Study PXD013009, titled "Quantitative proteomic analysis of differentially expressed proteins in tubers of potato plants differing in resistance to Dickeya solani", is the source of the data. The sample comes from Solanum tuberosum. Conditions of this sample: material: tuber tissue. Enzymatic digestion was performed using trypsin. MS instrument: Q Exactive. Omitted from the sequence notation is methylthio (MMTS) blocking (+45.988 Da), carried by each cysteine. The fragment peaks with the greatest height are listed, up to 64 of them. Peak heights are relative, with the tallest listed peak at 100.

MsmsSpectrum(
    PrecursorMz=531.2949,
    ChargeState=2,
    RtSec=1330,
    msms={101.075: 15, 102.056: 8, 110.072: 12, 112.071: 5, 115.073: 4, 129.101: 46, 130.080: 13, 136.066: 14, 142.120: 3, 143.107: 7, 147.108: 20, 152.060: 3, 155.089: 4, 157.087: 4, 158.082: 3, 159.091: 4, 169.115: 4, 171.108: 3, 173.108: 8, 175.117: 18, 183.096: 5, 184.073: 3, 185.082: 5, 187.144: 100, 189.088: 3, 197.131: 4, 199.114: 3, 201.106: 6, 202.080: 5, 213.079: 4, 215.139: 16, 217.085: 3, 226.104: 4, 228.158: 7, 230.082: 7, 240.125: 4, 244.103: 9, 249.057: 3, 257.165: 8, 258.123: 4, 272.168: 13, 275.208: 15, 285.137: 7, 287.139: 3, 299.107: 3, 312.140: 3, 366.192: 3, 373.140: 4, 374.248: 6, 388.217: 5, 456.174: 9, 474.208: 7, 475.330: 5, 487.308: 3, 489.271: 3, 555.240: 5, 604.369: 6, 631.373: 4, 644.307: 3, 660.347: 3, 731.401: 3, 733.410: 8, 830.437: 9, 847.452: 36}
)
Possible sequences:
1. TLNEETVKK - 0.99
PTMs: none; Precursor error: -1.1 ppm; Protein's organism: Solanum tuberosum
Interpreted peaks: 187.144 -> a2, 129.101 -> y1-18, 847.452 -> y7, 215.139 -> b2, 275.208 -> y2, 830.437 -> y7-17, 102.056 -> imm. E, 733.410 -> y6, 604.369 -> y5, 475.330 -> y4, 197.131 -> b2-18